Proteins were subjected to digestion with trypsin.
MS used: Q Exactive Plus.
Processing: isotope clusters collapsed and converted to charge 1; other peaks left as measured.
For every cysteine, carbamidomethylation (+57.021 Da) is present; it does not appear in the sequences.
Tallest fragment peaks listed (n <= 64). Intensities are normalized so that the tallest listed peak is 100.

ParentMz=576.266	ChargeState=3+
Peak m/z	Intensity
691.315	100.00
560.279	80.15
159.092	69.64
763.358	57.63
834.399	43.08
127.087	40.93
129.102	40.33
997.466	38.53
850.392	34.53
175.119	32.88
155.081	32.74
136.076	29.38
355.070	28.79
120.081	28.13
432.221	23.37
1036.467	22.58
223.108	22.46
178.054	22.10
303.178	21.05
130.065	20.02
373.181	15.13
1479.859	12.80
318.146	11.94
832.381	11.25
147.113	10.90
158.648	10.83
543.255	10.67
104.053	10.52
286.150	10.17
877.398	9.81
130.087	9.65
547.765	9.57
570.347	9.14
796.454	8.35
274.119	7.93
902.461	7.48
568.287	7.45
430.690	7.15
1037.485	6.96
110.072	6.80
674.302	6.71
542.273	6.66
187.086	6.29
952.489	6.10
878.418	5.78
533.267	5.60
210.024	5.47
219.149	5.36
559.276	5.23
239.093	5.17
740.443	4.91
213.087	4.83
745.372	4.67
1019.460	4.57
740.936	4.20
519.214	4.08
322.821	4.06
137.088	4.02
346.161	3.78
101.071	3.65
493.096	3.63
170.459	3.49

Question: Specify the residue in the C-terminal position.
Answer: Arginine (R)

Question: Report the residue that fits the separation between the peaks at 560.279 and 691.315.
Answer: Peak-to-peak difference 131.036; matches methionine (M), residue mass 131.040.

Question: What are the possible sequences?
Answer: KFSEEAASWMQEQR
Confidence: firm

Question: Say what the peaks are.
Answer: 101.071 -> immonium Q | 104.053 -> immonium M | 120.081 -> immonium F | 159.092 -> immonium W | 175.119 -> y1 | 274.119 -> internal SW | 286.150 -> y2-NH3 | 303.178 -> y2 | 346.161 -> y5++ | 373.181 -> b7-H2O++ | 430.690 -> y6-NH3++ | 432.221 -> y3 | 542.273 -> y4-H2O | 543.255 -> y4-NH3 | 560.279 -> y4 | 674.302 -> b6-H2O | 691.315 -> y5 | 763.358 -> b7 | 832.381 -> b8-H2O | 850.392 -> b8 | 877.398 -> y6 | 1019.460 -> b9-NH3 | 1036.467 -> b9

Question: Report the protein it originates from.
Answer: Chaperone SurA (surA, P0ABZ8), residues 405 to 418.